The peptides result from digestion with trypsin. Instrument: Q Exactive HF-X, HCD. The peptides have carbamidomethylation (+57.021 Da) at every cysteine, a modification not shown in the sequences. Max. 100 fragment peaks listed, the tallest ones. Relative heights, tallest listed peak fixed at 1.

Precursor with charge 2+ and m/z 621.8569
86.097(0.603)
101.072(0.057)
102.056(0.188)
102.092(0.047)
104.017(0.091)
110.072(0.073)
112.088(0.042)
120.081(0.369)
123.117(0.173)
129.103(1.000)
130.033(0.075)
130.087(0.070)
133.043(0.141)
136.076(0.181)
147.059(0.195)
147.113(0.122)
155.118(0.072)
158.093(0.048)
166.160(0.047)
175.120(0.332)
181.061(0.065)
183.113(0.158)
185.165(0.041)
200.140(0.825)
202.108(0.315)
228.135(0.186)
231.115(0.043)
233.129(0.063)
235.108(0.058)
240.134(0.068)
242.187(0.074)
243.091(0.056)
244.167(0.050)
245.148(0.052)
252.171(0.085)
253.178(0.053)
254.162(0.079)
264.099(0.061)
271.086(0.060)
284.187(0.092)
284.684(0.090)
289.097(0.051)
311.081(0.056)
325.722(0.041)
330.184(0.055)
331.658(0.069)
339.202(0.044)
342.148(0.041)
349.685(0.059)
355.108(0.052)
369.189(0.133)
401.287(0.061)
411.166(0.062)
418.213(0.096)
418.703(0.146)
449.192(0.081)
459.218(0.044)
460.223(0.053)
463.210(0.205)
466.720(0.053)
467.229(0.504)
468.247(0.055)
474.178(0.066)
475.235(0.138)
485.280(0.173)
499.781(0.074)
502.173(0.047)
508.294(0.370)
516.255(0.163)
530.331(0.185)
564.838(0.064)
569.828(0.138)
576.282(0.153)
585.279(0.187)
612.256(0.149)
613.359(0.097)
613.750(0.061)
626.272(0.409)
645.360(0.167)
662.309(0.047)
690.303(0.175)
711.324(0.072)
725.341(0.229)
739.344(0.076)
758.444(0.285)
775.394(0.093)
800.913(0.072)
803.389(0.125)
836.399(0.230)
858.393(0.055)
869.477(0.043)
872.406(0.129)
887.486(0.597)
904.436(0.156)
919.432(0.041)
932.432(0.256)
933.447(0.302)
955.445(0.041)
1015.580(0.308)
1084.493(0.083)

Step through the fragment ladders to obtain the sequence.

For precursor m/z 621.8569 and charge 2+: neutral mass 1241.699 Da.

Take water plus a proton (19.018) as the start and read the y series from the C-terminus:
y1 175.120: +156.102 = R
y3 401.287: +226.167 = a mass that would fit L/I + L/I
y4 530.331: +129.044 = E
y5 645.360: +115.029 = D
y6 758.444: +113.084 = L/I
y7 887.486: +129.042 = E
y8 1015.580: +128.094 = K
End of the y ladder to MH+: 227.13 = perhaps A + R, or L/I + N, or Q + V (order unknown)

These steps get as far as <gap 227.13>KELDE<gap 226.167>R, leaving the gaps open. L stands for leucine or isoleucine, which have the same mass.

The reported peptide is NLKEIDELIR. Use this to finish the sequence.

227.13 Da is NL, whose residues add up to 227.127.
226.167 Da is LI, whose residues add up to 226.168.
Whole peptide: calculated 1241.698 Da, measured 1241.699.

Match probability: 99%
Explained peaks: 86.097 -> Imm-L/I, 102.056 -> Imm-E, 112.088 -> Imm-R-NH3, 158.093 -> y1-NH3+, 175.120 -> y1+, 200.140 -> a2+, 228.135 -> b2+, 339.202 -> b3-NH3+, 401.287 -> y3+, 468.247 -> b4-NH3+, 499.781 -> y8-NH3++, 508.294 -> y8++, 530.331 -> y4+, 564.838 -> y9++, 645.360 -> y5+, 758.444 -> y6+, 869.477 -> y7-H2O+, 887.486 -> y7+, 1015.580 -> y8+